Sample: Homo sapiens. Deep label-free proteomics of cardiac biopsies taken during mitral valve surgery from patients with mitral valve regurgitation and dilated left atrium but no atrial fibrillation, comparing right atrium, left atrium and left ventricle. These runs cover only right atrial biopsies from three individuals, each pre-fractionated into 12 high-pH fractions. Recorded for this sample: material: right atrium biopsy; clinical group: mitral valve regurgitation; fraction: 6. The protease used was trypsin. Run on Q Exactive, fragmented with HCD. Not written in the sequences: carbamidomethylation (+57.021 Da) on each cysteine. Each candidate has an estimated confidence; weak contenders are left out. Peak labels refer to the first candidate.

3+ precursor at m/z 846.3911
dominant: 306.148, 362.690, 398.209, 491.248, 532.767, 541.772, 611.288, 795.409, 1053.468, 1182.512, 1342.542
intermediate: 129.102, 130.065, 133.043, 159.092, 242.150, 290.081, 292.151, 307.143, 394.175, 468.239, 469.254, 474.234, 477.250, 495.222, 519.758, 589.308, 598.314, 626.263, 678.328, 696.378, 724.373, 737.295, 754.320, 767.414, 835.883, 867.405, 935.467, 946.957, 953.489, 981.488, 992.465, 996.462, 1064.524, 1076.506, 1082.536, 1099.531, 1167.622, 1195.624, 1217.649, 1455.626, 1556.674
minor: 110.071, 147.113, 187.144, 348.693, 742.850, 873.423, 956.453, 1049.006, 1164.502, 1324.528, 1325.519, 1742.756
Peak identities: 110.071 -> imm H; 129.102 -> y1-H2O+; 133.043 -> imm C(cam); 147.113 -> y1+; 159.092 -> imm W; 242.150 -> int(LQ); 290.081 -> int(CE); 306.148 -> b5++; 307.143 -> y2+; 362.690 -> b6++; 394.175 -> y3+; 398.209 -> b7++; 474.234 -> b4+; 491.248 -> b8++; 495.222 -> y4+; 532.767 -> b9-H2O++; 541.772 -> b9++; 589.308 -> b10-H2O++; 598.314 -> b10++; 611.288 -> b5+; 626.263 -> y5+; 678.328 -> b11++; 696.378 -> a6+; 724.373 -> b6+; 737.295 -> y6-NH3+; 742.850 -> b12++; 754.320 -> y6+; 767.414 -> a7+; 795.409 -> b7+; 835.883 -> b14++; 867.405 -> y7+; 953.489 -> a8+; 956.453 -> b16++; 981.488 -> b8+; 1053.468 -> y9+; 1064.524 -> b9-H2O+; 1082.536 -> b9+; 1164.502 -> y10-H2O+; 1167.622 -> a10+; 1182.512 -> y10+; 1195.624 -> b10+; 1324.528 -> y11-H2O+; 1325.519 -> y11-NH3+; 1342.542 -> y11+; 1455.626 -> y12+; 1556.674 -> y13+; 1742.756 -> y14+
Likeliest peptide: RETSHLAWTICEGELQMTSCK
Estimated probability: 99%
Error: +0.2 ppm
Bonds covered: 16 of 20
Protein: Titin (TTN, Q8WZ42)
Protein positions: 26850-26870
Species: Homo sapiens
Observed mass: 2536.151 Da
Stretches of unproven order: R1-S4, G13-E14